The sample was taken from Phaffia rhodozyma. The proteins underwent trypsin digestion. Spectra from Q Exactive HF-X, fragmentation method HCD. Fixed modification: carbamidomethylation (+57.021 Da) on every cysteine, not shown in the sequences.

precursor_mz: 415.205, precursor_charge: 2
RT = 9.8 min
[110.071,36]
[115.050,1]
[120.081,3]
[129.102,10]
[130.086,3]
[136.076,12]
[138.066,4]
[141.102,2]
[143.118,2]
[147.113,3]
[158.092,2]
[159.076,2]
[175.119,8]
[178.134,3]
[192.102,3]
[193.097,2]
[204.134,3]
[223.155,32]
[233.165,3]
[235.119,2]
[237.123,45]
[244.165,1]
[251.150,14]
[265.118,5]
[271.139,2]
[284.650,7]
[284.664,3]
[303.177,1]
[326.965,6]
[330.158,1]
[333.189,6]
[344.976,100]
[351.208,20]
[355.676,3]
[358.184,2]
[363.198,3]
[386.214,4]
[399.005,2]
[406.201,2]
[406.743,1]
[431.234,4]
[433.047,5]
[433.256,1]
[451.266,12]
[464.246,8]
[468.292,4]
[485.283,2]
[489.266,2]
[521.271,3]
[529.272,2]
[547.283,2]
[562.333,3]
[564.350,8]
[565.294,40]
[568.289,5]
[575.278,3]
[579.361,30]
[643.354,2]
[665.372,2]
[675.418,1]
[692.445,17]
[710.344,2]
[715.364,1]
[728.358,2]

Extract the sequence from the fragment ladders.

The 2+ precursor at m/z 415.205 corresponds to a neutral mass of 828.395 Da.

y ladder, starting at 19.018 for water plus a proton, read from the C-terminus:
y1 175.119: +156.101 = R
y3 363.198: +188.079 = a gap that could be G + M, or S + T
y4 464.246: +101.048 = T
y5 565.294: +101.048 = T
y6 728.358: +163.064 = Y
Intact peptide (MH+) less the final y ion: 101.04 = T

Reading, N- to C-terminus: TYTT<gap 188.079>R (unresolved stretches are given as masses).

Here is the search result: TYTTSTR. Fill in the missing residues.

Gap 188.079 -> ST (188.080)
Peptide mass: 828.398 Da (calculated).

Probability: 0.99
Fragment matches: immonium Y at 136.08, y1-NH3 at 158.09, y1 at 175.12, a2 at 237.12, b2 at 265.12, y6-H2O 2+ at 355.68, y3 at 363.20, precursor-H2O 2+ at 406.20, y4 at 464.25, y5-H2O at 547.28, y5 at 565.29, y6-H2O at 710.34, y6 at 728.36